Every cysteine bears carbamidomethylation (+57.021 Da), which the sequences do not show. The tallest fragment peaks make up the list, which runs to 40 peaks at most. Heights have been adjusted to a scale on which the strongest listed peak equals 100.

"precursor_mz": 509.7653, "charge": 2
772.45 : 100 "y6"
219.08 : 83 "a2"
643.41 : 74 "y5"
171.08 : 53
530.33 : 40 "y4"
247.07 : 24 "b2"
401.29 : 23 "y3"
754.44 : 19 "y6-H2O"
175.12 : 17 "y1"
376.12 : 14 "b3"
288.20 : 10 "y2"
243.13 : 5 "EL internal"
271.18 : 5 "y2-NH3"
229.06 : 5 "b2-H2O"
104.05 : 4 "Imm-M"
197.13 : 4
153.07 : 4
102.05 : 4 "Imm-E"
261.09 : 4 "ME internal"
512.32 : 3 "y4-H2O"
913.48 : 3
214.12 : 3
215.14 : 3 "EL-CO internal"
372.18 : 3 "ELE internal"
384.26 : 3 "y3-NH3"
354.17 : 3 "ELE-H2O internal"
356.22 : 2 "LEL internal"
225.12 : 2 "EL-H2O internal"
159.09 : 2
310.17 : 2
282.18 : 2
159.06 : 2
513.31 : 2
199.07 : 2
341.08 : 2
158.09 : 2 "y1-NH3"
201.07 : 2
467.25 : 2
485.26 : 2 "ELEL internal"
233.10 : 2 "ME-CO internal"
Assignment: DMELELLR
Est. probability: 99%
Modifications: none | Theoretical neutral mass: 1017.5165 Da | Error: -0.4 ppm | Matched intensity: 84% | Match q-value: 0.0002

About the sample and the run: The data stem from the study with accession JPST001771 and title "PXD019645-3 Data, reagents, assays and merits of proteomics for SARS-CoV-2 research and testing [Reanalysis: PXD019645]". Proteins were cut into peptides with trypsin. The mass spectrometer used for acquisition was Orbitrap Fusion Lumos.